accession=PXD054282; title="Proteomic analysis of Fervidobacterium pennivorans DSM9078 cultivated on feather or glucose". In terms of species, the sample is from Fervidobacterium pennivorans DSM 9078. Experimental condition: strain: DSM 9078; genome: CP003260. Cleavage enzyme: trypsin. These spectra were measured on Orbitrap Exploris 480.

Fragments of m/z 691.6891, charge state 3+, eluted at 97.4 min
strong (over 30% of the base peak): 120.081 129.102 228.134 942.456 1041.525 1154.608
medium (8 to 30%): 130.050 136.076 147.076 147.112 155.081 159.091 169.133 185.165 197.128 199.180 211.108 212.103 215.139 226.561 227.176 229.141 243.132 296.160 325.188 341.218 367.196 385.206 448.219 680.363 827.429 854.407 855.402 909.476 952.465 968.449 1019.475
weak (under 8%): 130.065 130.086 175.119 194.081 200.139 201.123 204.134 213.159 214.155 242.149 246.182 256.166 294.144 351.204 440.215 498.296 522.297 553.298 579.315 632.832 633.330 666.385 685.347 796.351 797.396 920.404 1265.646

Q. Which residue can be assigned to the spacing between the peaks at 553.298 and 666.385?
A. A difference of 113.087 is observed; it matches leucine or isoleucine (L/I), residue mass 113.084.

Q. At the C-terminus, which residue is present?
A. It is lysine (K).

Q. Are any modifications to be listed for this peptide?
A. No, there is none to report.

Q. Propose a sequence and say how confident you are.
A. ILDPNLWGPVNGSMVEFGK
Match probability: 0.99

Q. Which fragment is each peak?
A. y1 (147.112), y2 (204.134), y3 (351.204), y5 (579.315), y7 (797.396), y8 (854.407), y9 (968.449), b2 (227.176), b5 (553.298), b6 (666.385), b8 (909.476), y1-H2O (129.102), y1-NH3 (130.086), a2 (199.180), int. PNL (325.188), int. LDPN (440.215), imm. F (120.081), imm. W (159.091)
Likely co-fragmented peptide: VQLVDFGTFEVK [z=2] - b2 (228.134), y2 (246.182), b3 (341.218), y6 (680.363), y7 (827.429), y8 (942.456), y9 (1041.525), y10 (1154.608)